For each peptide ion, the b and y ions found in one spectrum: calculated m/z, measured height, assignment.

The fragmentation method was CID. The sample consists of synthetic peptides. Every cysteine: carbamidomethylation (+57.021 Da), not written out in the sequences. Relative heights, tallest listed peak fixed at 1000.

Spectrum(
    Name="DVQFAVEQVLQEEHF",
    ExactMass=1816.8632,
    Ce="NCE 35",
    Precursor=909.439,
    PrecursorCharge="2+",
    Mz=[303.145, 343.161, 432.188, 451.224, 490.230, 515.254, 561.230, 561.267, 579.775, 629.309, 660.335, 664.828, 689.289, 738.362, 789.378, 802.373, 802.391, 826.899, 851.925, 901.441, 917.436, 1016.505, 1029.500, 1129.589, 1158.543, 1257.611, 1257.647, 1328.648, 1386.690, 1475.717, 1515.733, 1603.775, 1652.792],
    h=[139, 42, 73, 4, 69, 18, 658, 658, 3, 15, 280, 9, 690, 23, 209, 759, 759, 129, 19, 118, 61, 840, 223, 1000, 477, 575, 575, 134, 125, 75, 241, 2, 1],
    ion=["y2", "b3", "y3", "y7++", "b4", "y8++", "y4", "b5", "y9++", "y10++", "b6", "y11++", "y5", "y12++", "b7", "y6", "y13++", "b14++", "y14++", "y7", "b8", "b9", "y8", "b10", "y9", "y10", "b11", "y11", "b12", "y12", "b13", "y13", "b14"]
)

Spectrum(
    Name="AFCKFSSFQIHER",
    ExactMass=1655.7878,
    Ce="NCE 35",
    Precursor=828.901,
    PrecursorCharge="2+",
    Mz=[304.162, 371.173, 379.143, 441.220, 488.223, 507.238, 552.253, 554.305, 575.786, 639.833, 654.307, 682.363, 719.848, 741.339, 793.383, 829.432, 916.464, 975.439, 1003.496, 1103.498, 1150.564, 1216.582, 1278.659, 1353.641, 1438.690, 1482.683],
    h=[62, 9, 191, 294, 4, 82, 26, 239, 26, 183, 293, 235, 523, 167, 178, 2, 385, 52, 968, 94, 1000, 146, 187, 71, 32, 91],
    ion=["y2", "b6++", "b3", "y3", "b8++", "b4", "b9++", "y4", "y9++", "y10++", "b5", "y5", "y11++", "b6", "y12++", "y6", "y7", "b8", "y8", "b9", "y9", "b10", "y10", "b11", "y11", "b12"]
)

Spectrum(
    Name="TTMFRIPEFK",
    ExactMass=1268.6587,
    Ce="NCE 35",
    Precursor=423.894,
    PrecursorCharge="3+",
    Mz=[147.113, 203.103, 212.116, 260.642, 294.181, 317.184, 319.160, 334.143, 375.702, 395.235, 424.228, 468.769, 481.212, 488.750, 520.277, 534.289, 562.284, 584.813, 633.361, 637.313, 750.397, 789.462, 976.492],
    h=[4, 83, 1, 17, 99, 3, 8, 3, 19, 16, 1, 133, 4, 48, 38, 1000, 5, 143, 5, 5, 7, 1, 1],
    ion=["y1", "b2", "y3++", "y4++", "y2", "y5++", "b5++", "b3", "b6++", "y6++", "b7++", "y7++", "b4", "b8++", "y4", "y8++", "b9++", "y9++", "y5", "b5", "b6", "y6", "b8"]
)

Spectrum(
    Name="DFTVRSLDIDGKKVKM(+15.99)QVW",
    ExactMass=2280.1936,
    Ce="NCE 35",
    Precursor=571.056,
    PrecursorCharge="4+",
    Mz=[205.097, 263.103, 304.166, 312.177, 353.680, 354.181, 364.150, 403.715, 410.222, 412.225, 463.219, 467.735, 467.763, 492.600, 524.277, 525.623, 531.810, 554.968, 568.321, 579.260, 581.791, 674.349, 674.376, 706.352, 707.354, 722.729, 731.890, 738.396, 788.432, 806.423, 819.436, 831.948, 925.496, 934.463, 934.518, 959.533, 989.525, 1010.056, 1039.059, 1047.547, 1062.613, 1083.591, 1119.634, 1162.574, 1219.595],
    h=[6, 34, 2, 1, 1, 1, 8, 1, 4, 3, 1, 7, 7, 1, 4, 3, 4, 8, 1, 2, 1, 1000, 1000, 7, 6, 9, 47, 3, 5, 4, 5, 12, 1, 20, 20, 1, 1, 1, 1, 1, 1, 1, 1, 1, 1],
    ion=["y1", "b2", "y2", "y7+++", "b6++", "y5++", "b3", "y6++", "b7++", "y10+++", "b4", "b8++", "y7++", "b13+++", "b9++", "b14+++", "y8++", "y14+++", "b15+++", "y4", "b10++", "b12++", "y11++", "b6", "y5", "y18+++", "y12++", "b13++", "y13++", "y6", "b7", "y14++", "b16++", "b8", "y7", "y16++", "b17++", "y17++", "b18++", "b9", "y8", "y18++", "y9", "b10", "b11"]
)

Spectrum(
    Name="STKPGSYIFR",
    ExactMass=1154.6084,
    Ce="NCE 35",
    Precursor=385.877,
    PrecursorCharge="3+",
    Mz=[159.095, 175.119, 189.087, 218.139, 236.132, 279.648, 299.671, 317.182, 322.187, 343.187, 361.179, 371.698, 414.235, 417.721, 420.224, 435.271, 471.256, 484.272, 491.256, 534.795, 558.288, 598.335, 685.367, 721.352, 742.388, 834.436, 839.441],
    h=[6, 306, 173, 216, 15, 41, 216, 29, 1000, 180, 184, 66, 6, 74, 117, 822, 43, 959, 28, 322, 137, 93, 31, 215, 5, 5, 52],
    ion=["b3++", "y1", "b2", "y3++", "b5++", "b6++", "y4++", "b3", "y2", "y5++", "b7++", "y6++", "b4", "b8++", "y7++", "y3", "b5", "y8++", "b9++", "y9++", "b6", "y4", "y5", "b7", "y6", "b8", "y7"]
)

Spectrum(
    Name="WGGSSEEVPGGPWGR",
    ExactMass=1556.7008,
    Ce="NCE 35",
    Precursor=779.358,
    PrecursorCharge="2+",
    Mz=[232.140, 244.108, 301.130, 363.688, 388.162, 413.222, 418.220, 475.194, 477.743, 515.273, 542.265, 572.294, 604.236, 629.297, 629.315, 657.807, 686.318, 726.368, 733.279, 825.437, 832.347, 929.400, 954.479, 986.421, 1043.443, 1083.522, 1140.496, 1170.554, 1257.586, 1314.607, 1326.575, 1371.629, 1383.596],
    h=[5, 2, 5, 1, 6, 2, 5, 3, 1, 26, 1, 22, 14, 29, 29, 6, 7, 1000, 34, 97, 266, 11, 66, 13, 15, 29, 2, 32, 8, 8, 11, 5, 4],
    ion=["y2", "b2", "b3", "y7++", "b4", "y8++", "y3", "b5", "y9++", "y4", "y10++", "y5", "b6", "y12++", "y6", "y13++", "y14++", "y7", "b7", "y8", "b8", "b9", "y9", "b10", "b11", "y10", "b12", "y11", "y12", "y13", "b13", "y14", "b14"]
)

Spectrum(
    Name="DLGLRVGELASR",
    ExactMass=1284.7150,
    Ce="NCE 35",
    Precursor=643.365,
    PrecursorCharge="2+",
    Mz=[229.118, 262.151, 286.140, 333.188, 356.211, 366.206, 399.224, 420.732, 444.257, 446.272, 477.274, 500.799, 512.793, 529.309, 555.325, 556.309, 575.315, 585.851, 632.336, 654.393, 711.415, 731.405, 840.457, 887.506, 953.541, 1000.590, 1024.579, 1057.611, 1111.611],
    h=[9, 4, 14, 7, 1, 1, 4, 1, 4, 84, 2, 5, 3, 23, 20, 7, 4, 1000, 49, 4, 4, 61, 72, 1, 17, 1, 25, 1, 23],
    ion=["b2", "y2", "b3", "y3", "b7++", "y7++", "b4", "b8++", "y8++", "y4", "b9++", "y9++", "b10++", "y10++", "b5", "b11++", "y5", "y11++", "y6", "b6", "b7", "y7", "b8", "y8", "b9", "y9", "b10", "y10", "b11"]
)

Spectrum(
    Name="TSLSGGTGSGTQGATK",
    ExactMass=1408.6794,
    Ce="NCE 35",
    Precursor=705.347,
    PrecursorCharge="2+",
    Mz=[248.160, 302.171, 319.198, 375.193, 376.219, 389.203, 446.225, 454.228, 482.738, 503.246, 504.278, 511.249, 554.765, 604.294, 605.325, 611.307, 654.823, 661.315, 662.347, 748.347, 749.379, 805.369, 806.400, 906.416, 907.448, 964.469, 1021.491, 1034.475, 1091.496, 1108.523, 1162.533, 1221.607, 1263.581, 1308.639],
    h=[65, 27, 20, 1, 116, 125, 19, 5, 7, 31, 62, 23, 135, 67, 77, 1000, 69, 23, 216, 35, 144, 17, 456, 23, 239, 257, 677, 47, 36, 435, 72, 33, 54, 1],
    ion=["y2", "b3", "y3", "y8++", "y4", "b4", "b5", "y10++", "y11++", "b6", "y5", "y12++", "y13++", "b7", "y6", "y14++", "y15++", "b8", "y7", "b9", "y8", "b10", "y9", "b11", "y10", "y11", "y12", "b12", "b13", "y13", "b14", "y14", "b15", "y15"]
)

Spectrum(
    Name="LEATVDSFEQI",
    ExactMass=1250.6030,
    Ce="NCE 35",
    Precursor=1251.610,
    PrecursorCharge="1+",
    Mz=[389.203, 415.219, 514.287, 536.271, 623.304, 629.314, 716.346, 738.330, 837.399, 863.415, 938.447, 992.457, 1009.484, 1120.516, 1138.526],
    h=[9, 19, 89, 24, 74, 111, 114, 147, 91, 210, 147, 410, 353, 1000, 85],
    ion=["y3", "b4", "b5", "y4", "y5", "b6", "b7", "y6", "y7", "b8", "y8", "b9", "y9", "b10", "y10"]
)

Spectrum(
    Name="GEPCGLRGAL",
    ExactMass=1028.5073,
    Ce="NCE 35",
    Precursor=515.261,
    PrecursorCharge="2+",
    Mz=[187.071, 203.139, 260.160, 265.176, 284.124, 293.687, 414.195, 416.262, 422.229, 444.155, 449.714, 501.176, 529.346, 586.367, 614.260, 746.398, 770.361, 827.383, 843.451, 898.420],
    h=[15, 3, 5, 3, 2, 3, 2, 18, 1000, 7, 92, 15, 5, 17, 13, 6, 17, 2, 62, 14],
    ion=["b2", "y2", "y3", "y5++", "b3", "y6++", "b8++", "y4", "y8++", "b4", "b9++", "b5", "y5", "y6", "b6", "y7", "b7", "b8", "y8", "b9"]
)